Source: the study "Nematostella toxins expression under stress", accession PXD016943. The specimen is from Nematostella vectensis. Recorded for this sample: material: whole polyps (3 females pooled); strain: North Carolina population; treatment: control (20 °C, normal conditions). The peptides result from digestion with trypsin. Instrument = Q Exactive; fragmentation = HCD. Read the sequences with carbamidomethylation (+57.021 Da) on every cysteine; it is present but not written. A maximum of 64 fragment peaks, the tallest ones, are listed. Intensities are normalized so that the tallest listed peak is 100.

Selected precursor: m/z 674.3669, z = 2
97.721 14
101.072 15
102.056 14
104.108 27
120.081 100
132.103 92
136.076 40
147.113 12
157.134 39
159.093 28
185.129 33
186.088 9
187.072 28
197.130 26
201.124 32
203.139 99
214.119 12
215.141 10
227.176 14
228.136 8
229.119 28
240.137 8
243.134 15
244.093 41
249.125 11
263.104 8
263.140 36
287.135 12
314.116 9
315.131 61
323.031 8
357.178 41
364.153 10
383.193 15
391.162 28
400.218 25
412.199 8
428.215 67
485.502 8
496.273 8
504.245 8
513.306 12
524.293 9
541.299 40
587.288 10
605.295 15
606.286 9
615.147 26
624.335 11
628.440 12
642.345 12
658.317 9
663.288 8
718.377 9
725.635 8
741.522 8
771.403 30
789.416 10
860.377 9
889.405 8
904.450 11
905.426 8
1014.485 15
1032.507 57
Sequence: AGGEILTFDQLAL (99%)
PTMs: none; Calculated monoisotopic mass: 1346.7082 Da; Share of listed intensity explained: 66%; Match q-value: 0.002; Source protein: Large ribosomal subunit protein uL15/eL18 domain-containing protein (NEMVEDRAFT_v1g236404, A7RJH9); Neutral mass: 1346.719 Da; Cleavage: one end was not made by the enzyme; Order taken from the database: A1-G3
Peak assignments:
  132.103 y_1
  203.139 y_2
  186.088 b_3
  315.131 b_4
  428.215 b_5
  541.299 b_6
  642.345 b_7
  789.416 b_8
  904.450 b_9
  1032.507 b_10
  185.129 y_2-H2O
  624.335 b_7-H2O
  771.403 b_8-H2O
  1014.485 b_10-H2O
  101.072 a_2
  287.135 a_4
  400.218 a_5
  513.306 a_6
  187.072 int. GE
  197.130 int. LT-H2O
  215.141 int. LT
  227.176 int. IL
  243.134 int. EI
  244.093 int. DQ
  249.125 int. TF
  263.104 int. FD
  357.178 int. DQL
  364.153 int. TFD
  391.162 int. FDQ
  504.245 int. FDQL
  102.056 immonium E
  120.081 immonium F